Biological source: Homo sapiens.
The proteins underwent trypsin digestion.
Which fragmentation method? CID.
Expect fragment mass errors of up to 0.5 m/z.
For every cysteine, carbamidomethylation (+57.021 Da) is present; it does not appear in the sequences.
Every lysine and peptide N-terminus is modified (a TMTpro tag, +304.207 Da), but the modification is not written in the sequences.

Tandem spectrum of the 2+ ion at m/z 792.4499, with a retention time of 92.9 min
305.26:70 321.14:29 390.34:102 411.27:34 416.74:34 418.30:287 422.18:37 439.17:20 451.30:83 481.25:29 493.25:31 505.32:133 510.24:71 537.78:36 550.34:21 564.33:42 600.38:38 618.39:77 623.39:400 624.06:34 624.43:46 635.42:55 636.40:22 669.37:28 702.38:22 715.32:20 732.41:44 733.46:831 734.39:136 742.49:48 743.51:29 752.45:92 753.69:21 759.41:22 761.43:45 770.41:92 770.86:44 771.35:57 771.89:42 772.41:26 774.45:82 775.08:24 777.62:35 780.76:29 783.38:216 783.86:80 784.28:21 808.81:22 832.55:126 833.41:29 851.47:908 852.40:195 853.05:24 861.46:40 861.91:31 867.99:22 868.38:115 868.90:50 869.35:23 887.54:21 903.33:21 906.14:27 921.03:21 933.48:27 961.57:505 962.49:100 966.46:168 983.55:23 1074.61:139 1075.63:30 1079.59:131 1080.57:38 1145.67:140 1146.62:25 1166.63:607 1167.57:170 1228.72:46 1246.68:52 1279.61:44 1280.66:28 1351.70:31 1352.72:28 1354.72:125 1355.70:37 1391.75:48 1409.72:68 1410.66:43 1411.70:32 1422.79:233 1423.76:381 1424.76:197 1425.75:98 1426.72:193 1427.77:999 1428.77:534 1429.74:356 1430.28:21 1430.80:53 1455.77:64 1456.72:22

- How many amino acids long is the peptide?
  Peptide length = 11 residues.

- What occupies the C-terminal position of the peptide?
  Arginine, symbol R.

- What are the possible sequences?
  #1 LSLDVEIATYR (firm, 99%)

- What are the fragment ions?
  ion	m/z
y3	439.17
y4	510.24
y5	623.39
y6	752.45
y7	851.47
y8	966.46
y9	1079.59
y10	1166.63
b1	418.30
b2	505.32
b3	618.39
b4	733.46
b5	832.55
b6	961.57
b7	1074.61
b8	1145.67
b9	1246.68
b10	1409.72
y2-17	321.14
y3-17	422.18
y4-17	493.25
b3-18	600.38
b4-18	715.32
b9-18	1228.72
b10-18	1391.75
a1	390.34
parent-18^2+	783.38
y7 isotope	852.40
b6 isotope	962.49
b7 isotope	1075.63
y9 isotope	1080.57
b8 isotope	1146.62
y10 isotope	1167.57
b10 isotope	1410.66